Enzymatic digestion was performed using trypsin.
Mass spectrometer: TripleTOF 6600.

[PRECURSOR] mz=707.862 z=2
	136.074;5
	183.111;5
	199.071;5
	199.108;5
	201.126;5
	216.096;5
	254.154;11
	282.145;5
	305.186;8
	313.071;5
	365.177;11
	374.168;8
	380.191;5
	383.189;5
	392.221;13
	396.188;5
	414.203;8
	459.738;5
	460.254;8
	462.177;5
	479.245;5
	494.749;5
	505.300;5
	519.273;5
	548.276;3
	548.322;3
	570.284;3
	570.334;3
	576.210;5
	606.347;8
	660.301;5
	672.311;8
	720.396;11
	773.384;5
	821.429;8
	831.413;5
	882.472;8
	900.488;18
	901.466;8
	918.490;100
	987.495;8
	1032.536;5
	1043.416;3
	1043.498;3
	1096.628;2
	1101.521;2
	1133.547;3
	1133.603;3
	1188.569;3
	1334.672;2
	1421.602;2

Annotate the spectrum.
199.11 int(PT), 254.15 a3+, 282.15 b3+, 305.19 y3+, 365.18 b4-H2O+, 383.19 b4+, 392.22 y4+, 505.30 y5+, 606.35 y6+, 720.40 y7+, 821.43 y8+, 900.49 y9-H2O+, 901.47 y9-NH3+, 918.49 y9+, 1032.54 y10+

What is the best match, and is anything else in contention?
[-17.0265]-QAVTNPTNTLSGTK
Match confidence: confident

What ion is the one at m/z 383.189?
m/z 383.189 corresponds to b4+, i.e. the first 4 residues (QAVT), charge 1+.